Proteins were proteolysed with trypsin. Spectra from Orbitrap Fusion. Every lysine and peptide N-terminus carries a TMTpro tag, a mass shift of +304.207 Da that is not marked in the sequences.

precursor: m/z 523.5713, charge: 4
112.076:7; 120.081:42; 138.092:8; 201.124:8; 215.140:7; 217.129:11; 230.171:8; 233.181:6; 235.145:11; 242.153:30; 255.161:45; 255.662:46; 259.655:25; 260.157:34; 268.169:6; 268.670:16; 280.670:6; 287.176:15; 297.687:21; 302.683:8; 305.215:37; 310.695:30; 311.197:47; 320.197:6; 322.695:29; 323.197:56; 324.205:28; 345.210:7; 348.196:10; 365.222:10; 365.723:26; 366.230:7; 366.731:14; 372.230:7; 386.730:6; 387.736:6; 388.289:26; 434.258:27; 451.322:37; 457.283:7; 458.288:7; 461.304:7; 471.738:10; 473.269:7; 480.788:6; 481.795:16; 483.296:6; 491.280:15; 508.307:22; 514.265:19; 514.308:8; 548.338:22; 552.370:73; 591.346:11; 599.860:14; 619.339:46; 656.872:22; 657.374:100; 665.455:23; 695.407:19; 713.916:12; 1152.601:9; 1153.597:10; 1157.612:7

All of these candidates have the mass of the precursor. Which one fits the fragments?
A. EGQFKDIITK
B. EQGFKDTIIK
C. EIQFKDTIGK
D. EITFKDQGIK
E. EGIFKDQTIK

The answer is EGQFKDIITK, option A.

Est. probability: 0.99
Annotation: 120.081 (immonium F), 305.215 (cleaved tag), 434.258 (b1), 451.322 (y1), 473.269 (b2-H2O), 491.280 (b2), 552.370 (y2), 591.346 (a3), 599.860 (b5^2+), 619.339 (b3), 657.374 (b6^2+), 665.455 (y3), 695.407 (int(FKD)), 713.916 (b7^2+)